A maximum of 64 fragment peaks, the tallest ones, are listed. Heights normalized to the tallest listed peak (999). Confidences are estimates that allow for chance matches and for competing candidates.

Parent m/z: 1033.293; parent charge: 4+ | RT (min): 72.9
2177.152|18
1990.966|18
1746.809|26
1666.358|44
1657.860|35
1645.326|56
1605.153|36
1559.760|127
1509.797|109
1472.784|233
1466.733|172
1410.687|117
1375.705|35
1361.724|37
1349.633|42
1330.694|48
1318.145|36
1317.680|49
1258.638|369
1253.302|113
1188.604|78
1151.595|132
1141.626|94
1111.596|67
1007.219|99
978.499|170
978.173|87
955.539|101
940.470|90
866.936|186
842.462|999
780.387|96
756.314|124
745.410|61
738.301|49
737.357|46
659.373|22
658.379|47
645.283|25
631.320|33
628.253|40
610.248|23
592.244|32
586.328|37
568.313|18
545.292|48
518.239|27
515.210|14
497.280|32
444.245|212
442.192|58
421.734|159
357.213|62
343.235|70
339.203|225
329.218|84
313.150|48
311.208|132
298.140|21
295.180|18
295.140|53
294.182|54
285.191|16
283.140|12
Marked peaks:
444.25: y(4)
545.29: y(5) +T
658.38: y(6) +L
745.41: y(7) +S
842.46: y(8) +P
421.73: y(8)(2+)
955.54: y(9) +I
1141.63: y(10) +W
1375.71: y(12) +SF
1472.78: y(13) +P
1509.80: y(29)(2+)
1111.60: y(32)(3+) +GEQ
1258.64: y(36)(3+)
357.21: b(4)
568.31: b(6) +PN
1657.86: y(32)-18(2+)
339.20: b(4)-18
780.39: b(8)-18
329.22: a(4)
283.14: int(QPG)
285.19: int(VGK)
295.14: int(PNT-18)
298.14: int(PEA)
313.15: int(PNT)
442.19: int(PNTE)
518.24: int(PSFW)
631.32: int(PSFWI)
Call: AATLPNTEGEQPGPSVGPVGKDKDKALPSFWIPSLTPEAK [0.90]
Molecular formula: C186H293N47O59
Share of listed intensity explained: 57%
Backbone bonds with an ion: 13 of 39
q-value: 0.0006
Protein: Nitric oxide synthase-interacting protein (Nosip, Q9D6T0)
Taxon: Mus musculus
Stretches of unproven order: A1-L4, P5-N6, T7-E8, G9-Q11, P12-L27, S29-F30, P37-K40

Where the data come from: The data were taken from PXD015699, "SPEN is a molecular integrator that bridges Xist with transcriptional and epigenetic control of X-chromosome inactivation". Source species: Mus musculus. Sample details: material: nuclear extract; extract: GFP-trap immunoprecipitate. The sample was digested using trypsin. Spectra were recorded on Q Exactive HF-X using HCD fragmentation.